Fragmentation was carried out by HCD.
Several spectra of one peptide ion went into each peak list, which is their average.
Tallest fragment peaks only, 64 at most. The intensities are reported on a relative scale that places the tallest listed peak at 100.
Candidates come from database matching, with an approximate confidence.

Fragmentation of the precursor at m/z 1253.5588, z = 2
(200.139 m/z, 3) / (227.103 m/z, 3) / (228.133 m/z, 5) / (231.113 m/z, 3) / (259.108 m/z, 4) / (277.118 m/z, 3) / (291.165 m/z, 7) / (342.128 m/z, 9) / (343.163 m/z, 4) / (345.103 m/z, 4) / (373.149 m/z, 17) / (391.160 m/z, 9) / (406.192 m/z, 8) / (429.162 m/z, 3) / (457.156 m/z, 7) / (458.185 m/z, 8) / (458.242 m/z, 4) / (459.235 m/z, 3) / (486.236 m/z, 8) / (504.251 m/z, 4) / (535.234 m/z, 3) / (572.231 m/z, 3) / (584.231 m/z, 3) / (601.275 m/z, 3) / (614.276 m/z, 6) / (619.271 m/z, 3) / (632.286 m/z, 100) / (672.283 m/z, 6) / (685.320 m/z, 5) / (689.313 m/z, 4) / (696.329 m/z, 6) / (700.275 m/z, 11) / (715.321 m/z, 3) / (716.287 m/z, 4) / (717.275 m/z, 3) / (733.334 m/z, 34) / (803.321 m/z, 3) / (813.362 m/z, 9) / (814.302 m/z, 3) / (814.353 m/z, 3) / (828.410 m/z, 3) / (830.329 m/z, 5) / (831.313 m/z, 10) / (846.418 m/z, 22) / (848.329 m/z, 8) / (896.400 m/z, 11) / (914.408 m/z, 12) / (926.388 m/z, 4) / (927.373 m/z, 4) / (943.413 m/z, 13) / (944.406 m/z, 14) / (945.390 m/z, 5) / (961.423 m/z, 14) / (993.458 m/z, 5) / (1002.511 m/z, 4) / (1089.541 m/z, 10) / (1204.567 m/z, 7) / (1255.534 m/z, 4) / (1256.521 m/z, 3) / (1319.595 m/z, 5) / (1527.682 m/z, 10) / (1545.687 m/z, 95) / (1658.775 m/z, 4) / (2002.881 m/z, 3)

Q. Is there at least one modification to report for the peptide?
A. No, nothing to report.

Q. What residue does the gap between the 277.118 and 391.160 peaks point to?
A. For a gap of 114.042, the match is asparagine (N), with residue mass 114.043.

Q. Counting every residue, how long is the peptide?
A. 23 residues long.

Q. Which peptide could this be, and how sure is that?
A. EFNLDDNIPEDDSGVLTPEDSGK
ID confidence: firm

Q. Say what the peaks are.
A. 632.286 -> y6, 1545.687 -> y15, 733.334 -> y7, 846.418 -> y8, 373.149 -> b3-H2O, 961.423 -> b8, 944.406 -> b8-H2O isotope, 943.413 -> b8-H2O, 1527.682 -> y15-H2O, 831.313 -> b7-NH3, 1089.541 -> y11, 391.160 -> b3, 342.128 -> PED internal, 406.192 -> y4, 458.185 -> NLDD internal, 486.236 -> b4-H2O, 457.156 -> PEDD internal, 1204.567 -> y12, 291.165 -> y3, 614.276 -> y6-H2O, 228.133 -> NL internal, 1319.595 -> y13, 830.329 -> b7-H2O, 1658.775 -> y16, 1002.511 -> y10, 716.287 -> b6-H2O, 343.163 -> NLD internal, 259.108 -> b2-H2O, 345.103 -> DDN internal, 277.118 -> b2, 227.103 -> PE internal, 535.234 -> y5, 715.321 -> y7-H2O, 619.271 -> b5, 200.139 -> NL-CO internal, 429.162 -> PEDS internal, 828.410 -> y8-H2O, 2002.881 -> y19, 717.275 -> b6-NH3

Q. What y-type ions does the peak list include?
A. y3, y4, y5, y6, y7, y8, y10, y11, y12, y13, y15, y16 and y19.